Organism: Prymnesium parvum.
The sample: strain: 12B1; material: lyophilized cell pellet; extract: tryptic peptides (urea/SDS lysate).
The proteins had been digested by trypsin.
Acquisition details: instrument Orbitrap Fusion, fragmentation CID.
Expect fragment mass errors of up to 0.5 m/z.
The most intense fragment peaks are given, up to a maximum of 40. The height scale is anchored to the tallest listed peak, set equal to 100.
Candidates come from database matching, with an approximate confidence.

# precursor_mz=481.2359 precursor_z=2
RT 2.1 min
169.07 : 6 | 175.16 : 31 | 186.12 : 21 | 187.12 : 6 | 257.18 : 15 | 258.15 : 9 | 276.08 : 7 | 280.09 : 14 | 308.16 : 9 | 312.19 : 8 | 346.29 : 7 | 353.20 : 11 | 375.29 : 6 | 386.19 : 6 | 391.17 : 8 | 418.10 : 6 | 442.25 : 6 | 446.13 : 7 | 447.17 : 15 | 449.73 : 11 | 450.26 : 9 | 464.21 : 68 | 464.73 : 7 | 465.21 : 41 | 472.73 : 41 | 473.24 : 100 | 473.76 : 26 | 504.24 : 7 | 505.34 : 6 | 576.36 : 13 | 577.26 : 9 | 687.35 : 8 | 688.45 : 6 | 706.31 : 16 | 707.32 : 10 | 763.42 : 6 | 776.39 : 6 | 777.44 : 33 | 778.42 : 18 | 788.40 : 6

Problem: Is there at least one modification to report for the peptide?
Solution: No modifications to list.

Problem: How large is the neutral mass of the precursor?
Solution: Result 960.457 Da; calc: (m/z − 1.00728) × 2.

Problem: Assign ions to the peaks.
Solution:
- 175.16: y1+
- 576.36: y5+
- 353.20: y6++
- 776.39: y7+
- 186.12: b2+
- 257.18: b3+
- 386.19: b4+
- 473.24: b5+
- 687.35: y6-H2O+
- 169.07: b2-NH3+

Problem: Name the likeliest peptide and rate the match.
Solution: GQAESSQVR (99%)

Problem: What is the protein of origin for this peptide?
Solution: Tubby C-terminal domain-containing protein (AB1Y20_006407, A0AB34J4Q4), residues 320 to 328.

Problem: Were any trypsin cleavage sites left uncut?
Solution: None present.

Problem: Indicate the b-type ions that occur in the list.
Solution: b2, b3, b4 and b5.

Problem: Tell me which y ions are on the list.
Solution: y1, y5, y6 and y7.